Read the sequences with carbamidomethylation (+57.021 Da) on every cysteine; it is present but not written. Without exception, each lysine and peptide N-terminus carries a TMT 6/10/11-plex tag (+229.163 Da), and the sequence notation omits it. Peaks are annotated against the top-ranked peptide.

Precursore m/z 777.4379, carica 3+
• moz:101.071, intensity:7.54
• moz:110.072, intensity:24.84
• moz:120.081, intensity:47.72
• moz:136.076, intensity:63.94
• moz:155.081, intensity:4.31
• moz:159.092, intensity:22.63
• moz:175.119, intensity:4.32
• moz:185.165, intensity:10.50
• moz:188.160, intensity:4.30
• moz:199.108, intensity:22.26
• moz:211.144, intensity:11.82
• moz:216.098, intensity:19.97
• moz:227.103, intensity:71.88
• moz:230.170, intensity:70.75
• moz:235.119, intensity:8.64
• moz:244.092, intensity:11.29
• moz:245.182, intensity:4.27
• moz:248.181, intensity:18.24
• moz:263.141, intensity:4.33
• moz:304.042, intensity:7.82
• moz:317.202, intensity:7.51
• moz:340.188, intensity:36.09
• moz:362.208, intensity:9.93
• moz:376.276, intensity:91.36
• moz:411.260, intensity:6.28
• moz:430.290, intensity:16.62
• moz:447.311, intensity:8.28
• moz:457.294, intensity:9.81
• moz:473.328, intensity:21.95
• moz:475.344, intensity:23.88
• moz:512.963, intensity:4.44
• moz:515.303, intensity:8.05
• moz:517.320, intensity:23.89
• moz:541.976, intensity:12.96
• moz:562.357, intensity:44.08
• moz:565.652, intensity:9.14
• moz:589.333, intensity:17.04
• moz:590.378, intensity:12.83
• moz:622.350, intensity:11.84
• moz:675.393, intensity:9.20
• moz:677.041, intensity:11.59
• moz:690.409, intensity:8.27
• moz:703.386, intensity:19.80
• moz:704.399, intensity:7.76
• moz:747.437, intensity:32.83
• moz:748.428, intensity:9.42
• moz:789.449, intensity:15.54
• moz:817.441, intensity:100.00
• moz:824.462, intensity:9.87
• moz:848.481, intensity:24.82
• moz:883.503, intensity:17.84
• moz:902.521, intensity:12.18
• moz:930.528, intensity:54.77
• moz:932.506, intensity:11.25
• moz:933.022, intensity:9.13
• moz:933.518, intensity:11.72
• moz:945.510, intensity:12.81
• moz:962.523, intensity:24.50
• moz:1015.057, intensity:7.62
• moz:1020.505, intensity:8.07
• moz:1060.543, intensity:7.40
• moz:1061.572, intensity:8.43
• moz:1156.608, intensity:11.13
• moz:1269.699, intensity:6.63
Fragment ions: 817.441 b5, 376.276 y1, 227.103 int. PE, 230.170 cleaved tag, 930.528 b6, 562.357 y2, 340.188 int. IPE, 747.437 y4, 848.481 y5, 962.523 y6, 517.320 b3, 159.092 imm(W), 199.108 int. PE-CO, 216.098 int. NT, 703.386 b4, 430.290 b2, 789.449 a5, 945.510 y6-NH3, 211.144 int. IP, 1156.608 b8, 748.428 y11-H2O^2+, 690.409 y3, 101.071 imm(Q), 317.202 b1, 1269.699 b9
Top hit: SLSWNIPELVNTGQWK
Assignment confidence: 99%
Modifications: only the fixed ones | Elemental formula: C102[13C]8H170N24[15N]2O29 | Calculated monoisotopic mass: 2329.2836 Da | Mass error: +3.5 ppm | Explained intensity: 60% | Backbone bonds with an ion: 14 of 15 | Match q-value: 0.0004

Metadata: The specimen is from Felis catus. Experimental condition: material: serum. Digest: trypsin. Measured on Q Exactive.